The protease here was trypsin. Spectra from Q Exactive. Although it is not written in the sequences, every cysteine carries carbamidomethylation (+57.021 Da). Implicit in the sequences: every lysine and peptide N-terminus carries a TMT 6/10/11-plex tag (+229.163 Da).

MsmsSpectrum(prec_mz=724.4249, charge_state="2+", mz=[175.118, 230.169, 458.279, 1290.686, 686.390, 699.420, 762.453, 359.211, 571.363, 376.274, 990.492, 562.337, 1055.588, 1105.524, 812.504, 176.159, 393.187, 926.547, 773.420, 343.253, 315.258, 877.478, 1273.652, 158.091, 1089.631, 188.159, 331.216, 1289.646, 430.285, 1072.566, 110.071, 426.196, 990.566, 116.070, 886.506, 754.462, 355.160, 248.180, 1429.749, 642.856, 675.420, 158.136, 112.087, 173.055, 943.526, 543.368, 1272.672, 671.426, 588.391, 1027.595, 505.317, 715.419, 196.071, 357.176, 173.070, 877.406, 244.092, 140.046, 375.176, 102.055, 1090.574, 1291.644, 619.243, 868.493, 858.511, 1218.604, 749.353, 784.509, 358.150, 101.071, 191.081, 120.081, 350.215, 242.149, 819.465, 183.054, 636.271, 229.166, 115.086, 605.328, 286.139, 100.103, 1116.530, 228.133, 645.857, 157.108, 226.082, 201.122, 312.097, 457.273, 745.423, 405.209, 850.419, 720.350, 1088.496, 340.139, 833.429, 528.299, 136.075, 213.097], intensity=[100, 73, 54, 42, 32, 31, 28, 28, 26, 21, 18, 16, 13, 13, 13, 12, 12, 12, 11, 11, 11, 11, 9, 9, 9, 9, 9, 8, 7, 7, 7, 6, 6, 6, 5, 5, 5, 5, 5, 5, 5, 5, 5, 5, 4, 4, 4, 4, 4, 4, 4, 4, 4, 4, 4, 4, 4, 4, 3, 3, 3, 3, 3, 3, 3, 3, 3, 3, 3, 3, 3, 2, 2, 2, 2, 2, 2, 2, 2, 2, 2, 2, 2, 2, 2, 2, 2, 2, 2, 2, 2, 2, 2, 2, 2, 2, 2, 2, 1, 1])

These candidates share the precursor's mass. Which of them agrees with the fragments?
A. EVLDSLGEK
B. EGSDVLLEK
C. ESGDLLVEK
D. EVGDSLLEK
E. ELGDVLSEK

A, EVLDSLGEK. Counting the matched b and y ions gives 16 for A, 6 for B, 6 for C, 8 for D and 6 for E.

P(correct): 99%
Labelled peaks: 376.27 (y1), 505.32 (y2), 562.34 (y3), 675.42 (y4), 762.45 (y5), 877.48 (y6), 990.57 (y7), 1089.63 (y8), 359.21 (b1), 458.28 (b2), 571.36 (b3), 686.39 (b4), 773.42 (b5), 886.51 (b6), 943.53 (b7), 1072.57 (b8), 745.42 (y5-NH3), 868.49 (b6-H2O), 331.22 (a1), 430.29 (a2), 543.37 (a3), 858.51 (a6), 715.42 (p-H2O++), 102.06 (immonium E), 230.17 (cleaved tag)